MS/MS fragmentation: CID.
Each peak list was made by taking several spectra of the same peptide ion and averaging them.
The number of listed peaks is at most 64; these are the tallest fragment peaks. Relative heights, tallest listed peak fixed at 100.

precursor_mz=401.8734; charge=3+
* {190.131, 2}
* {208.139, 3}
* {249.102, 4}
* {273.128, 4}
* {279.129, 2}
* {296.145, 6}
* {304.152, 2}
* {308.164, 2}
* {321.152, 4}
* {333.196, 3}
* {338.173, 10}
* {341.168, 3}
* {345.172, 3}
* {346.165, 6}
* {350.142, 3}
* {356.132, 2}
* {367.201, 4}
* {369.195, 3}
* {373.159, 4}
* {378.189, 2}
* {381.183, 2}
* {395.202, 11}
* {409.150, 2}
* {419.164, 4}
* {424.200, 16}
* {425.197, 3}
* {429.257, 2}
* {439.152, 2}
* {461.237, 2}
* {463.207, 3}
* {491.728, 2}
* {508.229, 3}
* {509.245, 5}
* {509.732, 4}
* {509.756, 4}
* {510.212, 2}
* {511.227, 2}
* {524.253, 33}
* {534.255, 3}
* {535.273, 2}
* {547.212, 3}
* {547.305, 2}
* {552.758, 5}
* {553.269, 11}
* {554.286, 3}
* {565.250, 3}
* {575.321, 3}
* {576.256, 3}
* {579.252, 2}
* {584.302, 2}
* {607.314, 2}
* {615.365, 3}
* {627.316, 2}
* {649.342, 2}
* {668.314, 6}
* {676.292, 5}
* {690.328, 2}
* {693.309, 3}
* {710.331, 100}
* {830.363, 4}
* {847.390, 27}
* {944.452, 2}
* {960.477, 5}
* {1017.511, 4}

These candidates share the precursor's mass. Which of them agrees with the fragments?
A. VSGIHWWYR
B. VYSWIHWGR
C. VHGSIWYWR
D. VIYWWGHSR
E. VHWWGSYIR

The answer is A. Matched fragment ions of the b and y series: 9 for A, 2 for B, 4 for C, 1 for D and 1 for E.

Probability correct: 99%
Peak assignments: y2 = 338.173, y3 = 524.253, y4 = 710.331, y5 = 847.390, y5++ = 424.200, y6 = 960.477, y7 = 1017.511, y7++ = 509.245, y8++ = 552.758, y2-NH3 = 321.152, y4-NH3 = 693.309, y5-NH3 = 830.363, internal GIH = 308.164, internal WW-CO = 345.172, internal WY = 350.142, internal WW = 373.159, internal SGIH = 395.202, internal HWW = 510.212